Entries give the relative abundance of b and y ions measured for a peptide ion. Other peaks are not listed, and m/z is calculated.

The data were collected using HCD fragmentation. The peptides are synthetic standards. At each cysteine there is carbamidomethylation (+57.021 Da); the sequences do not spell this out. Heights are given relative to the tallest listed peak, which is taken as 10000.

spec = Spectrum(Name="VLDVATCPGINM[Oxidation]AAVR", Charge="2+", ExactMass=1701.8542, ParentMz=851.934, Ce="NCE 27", peaks={175.119: (400, "y1"), 213.160: (600, "b2"), 274.187: (200, "y2"), 328.187: (3301, "b3"), 345.224: (200, "y3"), 416.262: (300, "y4"), 427.255: (800, "b4"), 472.753: (700, "y9++"), 498.292: (900, "b5"), 552.768: (600, "y10++"), 563.297: (200, "y5"), 599.340: (500, "b6"), 603.292: (200, "y11++"), 638.810: (100, "y12++"), 677.340: (1100, "y6"), 688.345: (300, "y13++"), 759.371: (700, "b7"), 790.424: (200, "y7"), 847.445: (500, "y8"), 944.498: (10000, "y9"), 1104.529: (3201, "y10"), 1205.577: (3701, "y11"), 1276.614: (2700, "y12"), 1375.682: (200, "y13"), 1490.709: (400, "y14")})

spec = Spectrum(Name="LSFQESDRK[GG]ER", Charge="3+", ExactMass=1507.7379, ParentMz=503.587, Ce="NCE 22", peaks={201.123: (1400, "b2"), 351.704: (100, "y4++"), 452.733: (400, "y6++"), 482.230: (100, "b8++"), 517.255: (1100, "y7++"), 581.284: (2200, "y8++"), 654.818: (9702, "y9++"), 698.334: (10000, "y10++")})

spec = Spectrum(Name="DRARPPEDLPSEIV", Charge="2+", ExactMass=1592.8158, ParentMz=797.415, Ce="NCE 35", peaks={118.086: (200, "y1"), 231.170: (500, "y2"), 272.135: (400, "b2"), 343.172: (100, "b3"), 411.714: (2300, "b7++"), 469.228: (10000, "b8++"), 499.274: (1300, "b4"), 525.770: (900, "b9++"), 544.298: (800, "y5"), 574.296: (300, "b10++"), 617.812: (700, "b11++"), 657.382: (1300, "y6"), 682.334: (4800, "b12++"), 738.876: (900, "b13++"), 739.902: (3301, "y13++"), 822.422: (700, "b7"), 937.449: (1400, "b8"), 1050.533: (100, "b9"), 1095.557: (600, "y10"), 1322.695: (200, "y12")})

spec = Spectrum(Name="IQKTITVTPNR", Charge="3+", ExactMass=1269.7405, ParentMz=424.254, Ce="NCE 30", peaks={175.119: (1600, "y1"), 193.611: (1600, "y3++"), 242.150: (1100, "b2"), 244.135: (700, "y4++"), 289.162: (600, "y2"), 343.216: (100, "b6++"), 370.245: (500, "b3"), 386.215: (10000, "y3"), 471.293: (600, "b4"), 487.262: (6099, "y4"), 515.306: (400, "y9++"), 579.336: (100, "y10++"), 584.377: (200, "b5"), 586.331: (2900, "y5"), 685.424: (500, "b6"), 687.378: (1700, "y6"), 784.493: (200, "b7"), 800.462: (500, "y7"), 901.510: (800, "y8")})

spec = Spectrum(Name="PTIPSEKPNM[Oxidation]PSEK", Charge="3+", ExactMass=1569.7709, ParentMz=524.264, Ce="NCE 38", peaks={147.113: (2603, "y1"), 182.097: (959, "y3++"), 199.108: (10000, "b2"), 276.155: (822, "y2"), 312.192: (548, "b3"), 363.187: (822, "y3"), 409.689: (685, "y7++"), 460.240: (5342, "y4"), 473.737: (822, "y8++"), 538.258: (274, "y9++"), 581.774: (1370, "y10++"), 607.276: (685, "y5"), 625.319: (274, "b6"), 630.300: (6304, "y11++"), 686.842: (411, "y12++"), 721.319: (685, "y6"), 737.366: (959, "y13++"), 818.371: (7124, "y7"), 946.466: (959, "y8"), 1075.509: (548, "y9"), 1162.541: (959, "y10"), 1259.594: (685, "y11")})

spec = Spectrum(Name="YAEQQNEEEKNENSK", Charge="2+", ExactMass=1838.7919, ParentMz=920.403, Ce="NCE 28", peaks={234.145: (4900, "y2"), 235.108: (4800, "b2"), 348.188: (3899, "y3"), 364.150: (2800, "b3"), 492.209: (3201, "b4"), 591.273: (5498, "y5"), 620.267: (1200, "b5"), 719.368: (3899, "y6"), 738.832: (7402, "y12++"), 803.353: (10000, "y13++"), 838.872: (4299, "y14++"), 847.350: (1300, "b14++"), 848.411: (3701, "y7"), 863.353: (1700, "b7"), 977.453: (3999, "y8"), 1106.496: (3999, "y9"), 1121.438: (1400, "b9"), 1220.539: (6802, "y10"), 1249.533: (1400, "b10"), 1348.598: (4099, "y11"), 1476.656: (1300, "y12"), 1606.662: (1300, "b13")})

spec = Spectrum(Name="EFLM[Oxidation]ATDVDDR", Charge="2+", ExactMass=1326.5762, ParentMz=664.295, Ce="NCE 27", peaks={175.119: (800, "y1"), 277.118: (3301, "b2"), 290.146: (2800, "y2"), 390.202: (800, "b3"), 405.173: (1400, "y3"), 469.698: (2200, "y8++"), 504.241: (1700, "y4"), 526.240: (3701, "y9++"), 619.268: (2800, "y5"), 720.316: (5098, "y6"), 791.353: (10000, "y7"), 938.388: (4700, "y8"), 1051.472: (1899, "y9")})

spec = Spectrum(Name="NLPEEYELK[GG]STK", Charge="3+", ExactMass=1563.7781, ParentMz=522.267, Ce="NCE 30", peaks={147.113: (400, "y1"), 228.134: (1400, "b2"), 248.160: (300, "y2"), 335.193: (1100, "y3"), 345.711: (200, "y5++"), 491.764: (100, "y7++"), 577.330: (1500, "y4"), 583.272: (200, "b5"), 620.806: (300, "y9++"), 669.333: (10000, "y10++"), 690.414: (1400, "y5"), 725.875: (200, "y11++"), 746.336: (100, "b6"), 819.457: (1200, "y6"), 982.520: (1400, "y7"), 1111.563: (1700, "y8"), 1240.606: (800, "y9")})

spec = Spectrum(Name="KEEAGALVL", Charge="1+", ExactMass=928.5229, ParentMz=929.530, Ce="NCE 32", peaks={258.145: (1200, "b2"), 387.187: (1801, "b3"), 515.246: (1300, "b5"), 586.283: (5898, "b6"), 699.367: (10000, "b7"), 798.436: (7798, "b8"), 801.435: (300, "y8")})

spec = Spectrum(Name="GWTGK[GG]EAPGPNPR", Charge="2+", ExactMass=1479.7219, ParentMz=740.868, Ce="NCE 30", peaks={175.119: (200, "y1"), 244.108: (1700, "b2"), 272.172: (1200, "y2"), 345.156: (500, "b3"), 483.267: (400, "y4"), 540.289: (1200, "y5"), 568.794: (700, "y10++"), 619.318: (1801, "y11++"), 637.342: (10000, "y6"), 644.315: (800, "b5"), 708.379: (3999, "y7"), 712.357: (400, "y12++"), 773.358: (600, "b6"), 837.421: (4399, "y8"), 844.395: (1400, "b7"), 941.448: (200, "b8"), 998.469: (100, "b9"), 1079.559: (800, "y9"), 1136.581: (2500, "y10"), 1209.565: (200, "b11"), 1237.628: (1200, "y11")})